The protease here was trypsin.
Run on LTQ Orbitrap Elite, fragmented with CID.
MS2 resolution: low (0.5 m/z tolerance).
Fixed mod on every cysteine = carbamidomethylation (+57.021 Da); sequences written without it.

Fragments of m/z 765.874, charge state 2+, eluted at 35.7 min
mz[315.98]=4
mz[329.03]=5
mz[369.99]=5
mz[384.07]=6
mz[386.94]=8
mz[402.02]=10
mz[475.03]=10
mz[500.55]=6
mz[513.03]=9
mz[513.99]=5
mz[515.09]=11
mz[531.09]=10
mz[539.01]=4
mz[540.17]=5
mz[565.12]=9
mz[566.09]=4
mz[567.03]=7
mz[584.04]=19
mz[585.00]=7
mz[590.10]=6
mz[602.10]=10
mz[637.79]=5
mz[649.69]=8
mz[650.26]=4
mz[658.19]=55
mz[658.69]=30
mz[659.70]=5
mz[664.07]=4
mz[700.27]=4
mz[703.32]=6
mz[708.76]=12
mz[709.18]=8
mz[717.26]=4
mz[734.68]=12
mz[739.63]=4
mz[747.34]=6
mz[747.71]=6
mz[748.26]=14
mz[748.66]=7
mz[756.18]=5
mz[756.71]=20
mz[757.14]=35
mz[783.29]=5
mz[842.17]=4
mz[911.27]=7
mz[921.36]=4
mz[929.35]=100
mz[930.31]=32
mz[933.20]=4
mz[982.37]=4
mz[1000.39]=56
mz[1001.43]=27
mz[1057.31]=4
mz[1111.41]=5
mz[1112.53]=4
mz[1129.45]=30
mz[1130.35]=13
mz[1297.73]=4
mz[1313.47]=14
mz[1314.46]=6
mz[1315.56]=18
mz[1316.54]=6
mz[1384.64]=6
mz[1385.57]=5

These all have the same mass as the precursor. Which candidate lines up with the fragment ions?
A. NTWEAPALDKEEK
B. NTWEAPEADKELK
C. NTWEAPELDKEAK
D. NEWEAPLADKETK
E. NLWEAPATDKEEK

C, NTWEAPELDKEAK.

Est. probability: 0.99
Fragment assignments:
y8	929.35
y9	1000.39
y11^2	658.19
precursor-H2O^2	757.14
y8 isotope	930.31
y10	1129.45
y9 isotope	1001.43
b5-H2O	584.04
y11	1315.56
b11	1313.47
y10 isotope	1130.35
y12^2	708.76
b3	402.02
b5	602.10
b4	531.09
y4	475.03
y10^2	565.12
b4-H2O	513.03
y8-H2O	911.27
b5-H2O isotope	585.00
y11 isotope	1316.54
b11 isotope	1314.46
y5	590.10
b3-H2O	384.07
y6	703.32
b12	1384.64
y10-H2O	1111.41
y3-H2O	329.03
b12 isotope	1385.57
y9-H2O	982.37
y10-H2O isotope	1112.53